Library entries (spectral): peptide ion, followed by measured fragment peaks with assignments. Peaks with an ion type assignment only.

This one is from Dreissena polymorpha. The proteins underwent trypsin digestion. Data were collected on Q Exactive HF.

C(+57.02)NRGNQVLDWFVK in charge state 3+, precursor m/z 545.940
m/z 120.081 (I 1.00) = imm(F)
m/z 129.102 (I 0.67) = y1-H2O
m/z 130.087 (I 0.15) = y1-NH3
m/z 133.043 (I 0.38) = a1
m/z 147.113 (I 0.49) = y1
m/z 159.092 (I 0.93) = imm(W)
m/z 246.180 (I 0.34) = y2
m/z 301.626 (I 0.41) = b5 2+
m/z 365.656 (I 0.43) = b6 2+
m/z 393.248 (I 0.36) = y3
m/z 415.197 (I 0.45) = internal LDW
m/z 449.184 (I 0.35) = internal DWF
m/z 579.327 (I 0.41) = y4
m/z 585.221 (I 0.15) = b5-NH3
m/z 602.245 (I 0.51) = b5
m/z 694.358 (I 0.18) = y5
m/z 702.308 (I 0.41) = a6
m/z 713.270 (I 0.10) = b6-NH3
m/z 730.301 (I 0.97) = b6
m/z 807.441 (I 0.75) = y6
m/z 906.495 (I 0.11) = y7
Estimated probability: 99%

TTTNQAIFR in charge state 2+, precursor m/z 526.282
m/z 74.061 (I 0.40) = a1
m/z 84.045 (I 0.38) = imm(Q-NH3)
m/z 86.097 (I 1.00) = imm(L/I)
m/z 101.071 (I 0.09) = imm(Q)
m/z 120.081 (I 0.39) = imm(F)
m/z 175.106 (I 0.32) = a2
m/z 175.119 (I 0.46) = y1
m/z 185.092 (I 0.38) = b2-H2O
m/z 203.102 (I 0.33) = b2
m/z 286.141 (I 0.09) = b3-H2O
m/z 322.187 (I 0.33) = y2
m/z 435.268 (I 0.24) = y3
m/z 506.307 (I 0.45) = y4
m/z 634.363 (I 0.26) = y5
m/z 748.403 (I 0.40) = y6
m/z 849.456 (I 0.68) = y7
Estimated probability: 99%

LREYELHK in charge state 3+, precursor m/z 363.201
m/z 84.045 (I 0.13) = imm(E-H2O)
m/z 84.081 (I 0.42) = imm(K-NH3)
m/z 86.097 (I 0.35) = imm(L/I)
m/z 102.055 (I 0.19) = imm(E)
m/z 110.072 (I 0.37) = imm(H)
m/z 112.087 (I 0.07) = imm(R-NH3)
m/z 129.102 (I 0.25) = y1-H2O
m/z 130.086 (I 0.09) = y1-NH3
m/z 136.076 (I 1.00) = imm(Y)
m/z 147.113 (I 0.09) = y1
m/z 253.165 (I 0.12) = b2-NH3
m/z 266.160 (I 0.08) = y2-H2O
m/z 270.192 (I 0.06) = b2
m/z 284.173 (I 0.12) = y2
m/z 371.240 (I 0.10) = a3
m/z 397.255 (I 0.02) = y3
m/z 399.234 (I 0.14) = b3
m/z 534.299 (I 0.04) = a4
m/z 562.295 (I 0.04) = b4
m/z 691.337 (I 0.09) = b5
Estimated probability: 99%

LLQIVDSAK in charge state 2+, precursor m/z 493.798
m/z 72.081 (I 0.32) = imm(V)
m/z 84.045 (I 0.13) = imm(Q-NH3)
m/z 84.081 (I 0.14) = imm(K-NH3)
m/z 86.097 (I 1.00) = imm(L/I)
m/z 88.040 (I 0.01) = imm(D)
m/z 101.071 (I 0.14) = imm(Q)
m/z 129.102 (I 0.19) = y1-H2O
m/z 130.086 (I 0.07) = y1-NH3
m/z 147.113 (I 0.10) = y1
m/z 199.180 (I 0.32) = a2
m/z 201.125 (I 0.02) = y2-NH3
m/z 214.155 (I 0.05) = internal LQ-CO
m/z 227.175 (I 0.07) = b2
m/z 242.149 (I 0.07) = internal LQ
m/z 305.182 (I 0.10) = y3
m/z 355.233 (I 0.02) = b3
m/z 371.708 (I 0.05) = y7-H2O 2+
m/z 420.210 (I 0.10) = y4
m/z 519.279 (I 0.12) = y5
m/z 632.362 (I 0.14) = y6
m/z 742.404 (I 0.02) = y7-H2O
m/z 743.386 (I 0.09) = y7-NH3
m/z 760.410 (I 0.05) = y7
Estimated probability: 99%